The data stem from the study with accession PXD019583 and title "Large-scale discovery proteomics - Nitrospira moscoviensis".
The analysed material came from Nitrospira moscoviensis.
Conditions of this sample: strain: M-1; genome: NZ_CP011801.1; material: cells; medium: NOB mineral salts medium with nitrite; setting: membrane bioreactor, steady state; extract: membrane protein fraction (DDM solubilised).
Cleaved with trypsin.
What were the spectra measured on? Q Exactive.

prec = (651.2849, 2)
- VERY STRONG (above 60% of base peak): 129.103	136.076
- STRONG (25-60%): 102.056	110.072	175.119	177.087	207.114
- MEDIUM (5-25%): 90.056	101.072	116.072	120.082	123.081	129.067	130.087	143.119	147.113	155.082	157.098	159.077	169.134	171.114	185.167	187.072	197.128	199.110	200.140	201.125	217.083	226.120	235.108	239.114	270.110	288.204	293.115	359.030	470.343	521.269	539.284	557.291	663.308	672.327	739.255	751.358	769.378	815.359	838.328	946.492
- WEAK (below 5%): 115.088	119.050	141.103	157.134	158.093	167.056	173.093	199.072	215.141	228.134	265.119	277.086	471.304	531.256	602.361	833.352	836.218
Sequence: EGEKLEM(+15.99)YESA
Chance of being right: 90%
Modified residues: oxidation on M7
Chemical formula: C54H84N12O23S
Backbone bonds with an ion: 4 of 10
Order taken from the database: E1-G2, E3-L5, E6-E9
Annotated peaks: y1 (90.056), a1 (102.056), Y immonium (136.076), a2 (159.077), y2 (177.087), b2 (187.072), b5-H2O (539.284), b5 (557.291), b7-CH4SO (769.378), b7-H2O (815.359)